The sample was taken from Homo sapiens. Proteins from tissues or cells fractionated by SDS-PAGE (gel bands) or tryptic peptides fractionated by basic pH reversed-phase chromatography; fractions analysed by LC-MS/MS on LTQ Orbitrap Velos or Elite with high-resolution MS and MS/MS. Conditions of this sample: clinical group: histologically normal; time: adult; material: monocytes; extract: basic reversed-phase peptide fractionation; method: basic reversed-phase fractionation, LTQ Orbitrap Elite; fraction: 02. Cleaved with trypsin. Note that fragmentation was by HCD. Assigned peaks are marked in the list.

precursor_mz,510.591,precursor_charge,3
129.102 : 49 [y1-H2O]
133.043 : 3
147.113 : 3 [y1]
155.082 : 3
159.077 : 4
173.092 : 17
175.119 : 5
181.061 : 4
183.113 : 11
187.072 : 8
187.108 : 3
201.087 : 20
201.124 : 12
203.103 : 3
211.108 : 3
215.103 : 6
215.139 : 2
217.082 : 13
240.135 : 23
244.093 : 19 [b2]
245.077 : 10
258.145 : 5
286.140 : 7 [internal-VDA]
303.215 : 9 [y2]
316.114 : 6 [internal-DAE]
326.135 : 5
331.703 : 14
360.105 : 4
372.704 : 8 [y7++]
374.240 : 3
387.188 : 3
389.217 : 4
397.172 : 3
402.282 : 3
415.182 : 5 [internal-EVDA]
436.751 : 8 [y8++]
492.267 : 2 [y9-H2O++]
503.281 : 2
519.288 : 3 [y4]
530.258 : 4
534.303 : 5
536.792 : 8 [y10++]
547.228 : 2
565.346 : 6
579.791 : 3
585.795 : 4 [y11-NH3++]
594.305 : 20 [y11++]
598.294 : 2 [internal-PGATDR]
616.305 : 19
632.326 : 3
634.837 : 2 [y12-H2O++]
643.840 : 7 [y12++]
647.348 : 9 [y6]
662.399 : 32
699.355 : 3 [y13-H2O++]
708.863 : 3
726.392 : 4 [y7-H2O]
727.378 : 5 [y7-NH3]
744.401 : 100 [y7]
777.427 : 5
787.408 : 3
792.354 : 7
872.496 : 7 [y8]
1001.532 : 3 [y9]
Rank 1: [+43.0058]-AEVDAEKPGATDRK
Assignment confidence: confident, 99%
Modified residues: carbamylation on the N-terminus; Chemical formula: C62H104N20O25; Explained intensity: 51%; Source protein: Rho guanine nucleotide exchange factor 1 (ARHGEF1, Q92888); Residues: 289-302; Observed mass: 1528.751 Da